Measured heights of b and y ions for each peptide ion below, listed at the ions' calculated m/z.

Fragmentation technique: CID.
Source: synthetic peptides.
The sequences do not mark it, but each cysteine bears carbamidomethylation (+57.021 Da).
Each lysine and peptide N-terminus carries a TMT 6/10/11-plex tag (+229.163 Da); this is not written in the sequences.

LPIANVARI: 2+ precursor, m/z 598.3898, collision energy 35
  m=229.658 h=3 y4++
  m=343.254 h=39 b1
  m=532.843 h=17 b8++
  m=553.391 h=5 b3
  m=572.352 h=1 y5
  m=624.428 h=3 b4
  m=643.389 h=4 y6
  m=738.471 h=8 b5
  m=837.540 h=5 b6
  m=853.525 h=100 y8
  m=908.577 h=4 b7

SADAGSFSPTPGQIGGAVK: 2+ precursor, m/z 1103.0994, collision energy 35
  m=317.202 h=2 b1
  m=376.276 h=18 y1
  m=388.239 h=4 b2
  m=475.344 h=10 y2
  m=503.266 h=50 b3
  m=528.324 h=2 y9++
  m=546.381 h=4 y3
  m=574.303 h=10 b4
  m=603.403 h=8 y4
  m=631.325 h=9 b5
  m=660.424 h=37 y5
  m=670.890 h=3 y12++
  m=718.357 h=18 b6
  m=744.425 h=3 y13++
  m=773.508 h=20 y6
  m=865.425 h=29 b7
  m=901.567 h=5 y7
  m=952.457 h=61 b8
  m=958.588 h=6 y8
  m=1049.510 h=7 b9
  m=1055.641 h=100 y9
  m=1150.558 h=46 b10
  m=1156.689 h=5 y10
  m=1253.741 h=66 y11
  m=1304.632 h=3 b12
  m=1340.774 h=33 y12
  m=1432.691 h=15 b13
  m=1487.842 h=11 y13
  m=1545.775 h=16 b14
  m=1574.874 h=5 y14
  m=1602.796 h=5 b15
  m=1631.895 h=8 y15
  m=1659.818 h=2 b16
  m=1702.932 h=25 y16
  m=1730.855 h=6 b17
  m=1817.959 h=3 y17
  m=1829.923 h=11 b18
  m=1888.997 h=2 y18

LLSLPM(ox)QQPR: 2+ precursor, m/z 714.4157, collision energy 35
  m=343.254 h=67 b1
  m=456.338 h=67 b2
  m=543.370 h=67 b3
  m=656.454 h=100 b4
  m=772.377 h=100 y6
  m=972.493 h=67 y8
  m=1085.577 h=67 y9

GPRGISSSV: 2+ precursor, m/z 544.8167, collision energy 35
  m=205.118 h=12 y2
  m=287.192 h=10 b1
  m=292.150 h=2 y3
  m=299.187 h=4 b4++
  m=355.729 h=6 b5++
  m=379.182 h=2 y4
  m=384.244 h=3 b2
  m=399.245 h=14 b6++
  m=442.761 h=17 b7++
  m=486.277 h=100 b8++
  m=492.266 h=3 y5
  m=540.346 h=2 b3
  m=597.367 h=2 b4
  m=705.389 h=1 y7
  m=710.451 h=8 b5
  m=797.483 h=6 b6
  m=802.442 h=17 y8
  m=884.515 h=6 b7
  m=971.547 h=8 b8